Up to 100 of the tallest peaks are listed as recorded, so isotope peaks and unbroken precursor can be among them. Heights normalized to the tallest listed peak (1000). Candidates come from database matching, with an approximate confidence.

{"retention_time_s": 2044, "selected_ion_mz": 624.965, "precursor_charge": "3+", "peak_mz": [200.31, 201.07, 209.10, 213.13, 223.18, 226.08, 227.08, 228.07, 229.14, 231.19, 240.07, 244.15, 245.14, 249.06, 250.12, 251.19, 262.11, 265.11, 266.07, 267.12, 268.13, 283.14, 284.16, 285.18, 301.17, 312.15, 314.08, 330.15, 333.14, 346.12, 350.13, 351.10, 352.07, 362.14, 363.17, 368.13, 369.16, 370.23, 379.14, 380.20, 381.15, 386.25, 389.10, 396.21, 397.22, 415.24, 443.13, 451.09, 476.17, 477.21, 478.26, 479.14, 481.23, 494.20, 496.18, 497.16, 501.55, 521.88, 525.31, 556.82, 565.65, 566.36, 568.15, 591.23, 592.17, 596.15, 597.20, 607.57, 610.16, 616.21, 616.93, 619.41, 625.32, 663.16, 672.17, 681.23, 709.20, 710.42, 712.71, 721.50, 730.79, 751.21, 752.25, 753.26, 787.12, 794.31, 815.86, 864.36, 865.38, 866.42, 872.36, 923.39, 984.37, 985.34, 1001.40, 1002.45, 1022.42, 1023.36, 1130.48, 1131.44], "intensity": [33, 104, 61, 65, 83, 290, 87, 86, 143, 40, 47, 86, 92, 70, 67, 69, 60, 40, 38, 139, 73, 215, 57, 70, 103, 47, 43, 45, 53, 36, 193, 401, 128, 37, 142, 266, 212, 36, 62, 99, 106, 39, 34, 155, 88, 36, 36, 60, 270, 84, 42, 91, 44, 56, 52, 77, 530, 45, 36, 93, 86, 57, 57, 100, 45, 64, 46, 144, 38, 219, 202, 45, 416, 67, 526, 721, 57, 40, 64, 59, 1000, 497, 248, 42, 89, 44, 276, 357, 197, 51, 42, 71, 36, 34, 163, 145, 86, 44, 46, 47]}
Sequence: ENGLVETEHIC(cam)DITSR
Conf.: 0.99
Modified residues: carbamidomethylation on C11 | Theoretical neutral mass: 1871.8683 Da | Share of listed intensity explained: 47% | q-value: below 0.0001 | Protein's organism: Bacillus subtilis
Annotation:
730.79,y12++
681.23,y11++
501.55,y8++
751.21,y6
864.36,y7
226.08,b2-H2O
815.86,y14++
476.17,y4
752.25,y6 isotope
616.21,y10++
865.38,y7 isotope
1001.40,y8
396.21,b4-H2O
363.17,y3
301.17,b3
591.23,y5
556.82,y9-H2O++
787.12,y13++
565.65,y9++
244.15,b2 or y2-H2O
477.21,y4 isotope
262.11,y2
1130.48,y9
592.17,y5 isotope
346.12,y3-NH3

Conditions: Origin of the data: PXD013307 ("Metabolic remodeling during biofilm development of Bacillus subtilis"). Biological source: Bacillus subtilis subsp. subtilis NCIB 3610 = ATCC 6051 = DSM 10. Sample conditions: strain: NCIB 3610; material: pellicle biofilm cells; time: 28 h. The enzyme used for digestion was trypsin. Fragment ions were generated by HCD. Fragment tolerance: 0.5 m/z.